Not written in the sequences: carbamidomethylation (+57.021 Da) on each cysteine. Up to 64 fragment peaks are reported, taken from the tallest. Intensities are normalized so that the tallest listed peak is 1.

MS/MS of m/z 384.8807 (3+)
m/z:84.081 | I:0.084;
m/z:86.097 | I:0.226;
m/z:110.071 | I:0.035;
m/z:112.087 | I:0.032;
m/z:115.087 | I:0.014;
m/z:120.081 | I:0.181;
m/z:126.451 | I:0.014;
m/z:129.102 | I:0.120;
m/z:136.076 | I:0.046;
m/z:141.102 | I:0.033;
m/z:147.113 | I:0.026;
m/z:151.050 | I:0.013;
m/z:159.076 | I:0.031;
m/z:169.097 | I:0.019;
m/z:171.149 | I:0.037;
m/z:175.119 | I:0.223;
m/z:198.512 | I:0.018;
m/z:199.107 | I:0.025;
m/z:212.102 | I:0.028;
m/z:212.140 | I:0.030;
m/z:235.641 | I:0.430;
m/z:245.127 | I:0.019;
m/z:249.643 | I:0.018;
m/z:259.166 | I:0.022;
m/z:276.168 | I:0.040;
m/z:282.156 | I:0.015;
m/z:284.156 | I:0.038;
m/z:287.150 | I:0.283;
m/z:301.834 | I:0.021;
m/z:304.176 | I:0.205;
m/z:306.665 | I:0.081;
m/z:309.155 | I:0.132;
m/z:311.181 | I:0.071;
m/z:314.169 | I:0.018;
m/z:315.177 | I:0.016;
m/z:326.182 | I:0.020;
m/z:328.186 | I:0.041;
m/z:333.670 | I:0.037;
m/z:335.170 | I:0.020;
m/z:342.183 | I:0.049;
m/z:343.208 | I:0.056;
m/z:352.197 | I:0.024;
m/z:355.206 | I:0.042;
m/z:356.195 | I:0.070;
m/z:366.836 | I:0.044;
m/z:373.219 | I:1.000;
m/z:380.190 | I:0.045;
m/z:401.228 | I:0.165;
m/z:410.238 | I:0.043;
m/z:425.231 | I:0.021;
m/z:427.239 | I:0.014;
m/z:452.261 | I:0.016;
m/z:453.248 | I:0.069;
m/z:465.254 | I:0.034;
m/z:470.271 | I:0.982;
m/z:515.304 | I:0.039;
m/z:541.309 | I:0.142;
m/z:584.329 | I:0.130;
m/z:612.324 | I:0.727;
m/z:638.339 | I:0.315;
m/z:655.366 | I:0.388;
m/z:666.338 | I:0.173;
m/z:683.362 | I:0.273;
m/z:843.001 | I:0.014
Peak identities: 112.09 -> immonium R-NH3 | 120.08 -> immonium F | 141.10 -> internal AP-CO | 169.10 -> internal AP | 175.12 -> y1 | 199.11 -> internal PT | 212.10 -> internal PN | 235.64 -> y4^2 | 249.64 -> b4^2 | 276.17 -> y2 | 287.15 -> b2-NH3 | 304.18 -> b2 | 306.67 -> b5^2 | 309.16 -> internal PPN | 333.67 -> b6-NH3^2 | 342.18 -> b6^2 | 355.21 -> y3-H2O | 356.20 -> y3-NH3 | 373.22 -> y3 | 380.19 -> internal PPNA | 401.23 -> b3 | 425.23 -> y8^2 | 452.26 -> y4-H2O | 453.25 -> y4-NH3 | 465.25 -> internal RPPN | 470.27 -> y4 | 541.31 -> y5 | 584.33 -> a5 | 612.32 -> b5 | 655.37 -> a6 | 666.34 -> b6-NH3 | 683.36 -> b6
Best candidate: FRPPNAPPTR - 99%
PTMs: none
Calculated monoisotopic mass: 1151.6200 Da
Share of listed intensity explained: 80%
Backbone bonds with an ion: 8 of 9
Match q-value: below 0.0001
From protein: Conidiophore development protein hymA (SMACR_07811, A0A8S8ZM42)
Protein positions: 105-114
Species: Sordaria macrospora
Observed mass: 1151.620 Da

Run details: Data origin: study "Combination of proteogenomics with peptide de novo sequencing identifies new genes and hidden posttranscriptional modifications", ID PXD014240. The origin of the sample is Sordaria macrospora. Proteolytic enzyme: trypsin.